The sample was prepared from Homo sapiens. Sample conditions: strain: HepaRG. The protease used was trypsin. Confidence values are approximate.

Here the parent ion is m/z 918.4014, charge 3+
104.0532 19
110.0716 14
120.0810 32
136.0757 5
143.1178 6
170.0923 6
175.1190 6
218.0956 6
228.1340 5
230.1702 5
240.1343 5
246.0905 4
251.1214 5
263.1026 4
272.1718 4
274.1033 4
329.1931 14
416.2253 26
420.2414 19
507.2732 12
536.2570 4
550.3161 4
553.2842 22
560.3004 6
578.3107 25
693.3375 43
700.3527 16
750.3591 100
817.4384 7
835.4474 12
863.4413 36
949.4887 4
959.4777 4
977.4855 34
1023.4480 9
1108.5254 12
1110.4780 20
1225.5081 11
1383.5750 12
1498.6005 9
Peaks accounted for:
175.1190	y1 +R
272.1718	y2 +P
329.1931	y3 +G
416.2253	y4 +S
553.2842	y5 +H
700.3527	y6 +F
1023.4480	y8 +C[+57.0215]Y
1110.4780	y9 +S
1225.5081	y10 +D
1383.5750	y12 +GT
1498.6005	y13 +D
420.2414	b1 +[+304.2071]-N[+0.9840]
507.2732	b2 +S
578.3107	b3 +A
693.3375	b4 +D
750.3591	b5 +G
863.4413	b6 +L
977.4855	b7 +N
1108.5254	b8 +M
536.2570	y5-NH3
560.3004	b3-H2O
959.4777	b7-H2O
550.3161	a3
835.4474	a6
949.4887	a7
218.0956	internal NM-CO
228.1340	internal LN
246.0905	internal NM
263.1026	internal FD
274.1033	internal SAD
104.0532	M immonium
110.0716	H immonium
120.0810	F immonium
136.0757	Y immonium
Possible sequences:
* [+304.2071]-N[+0.9840]SADGLNMFDGTDSC[+57.0215]YFHSGPR, firm
Formula: C110[13C]7H170N30[15N]2O41S2
Share of listed intensity explained: 94%
Bond coverage: 19 of 21
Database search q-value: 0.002
From protein: 1,4-alpha-glucan-branching enzyme (GBE1, Q04446)
Protein positions: 295-316
Species: Homo sapiens
Measured neutral mass: 2752.182 Da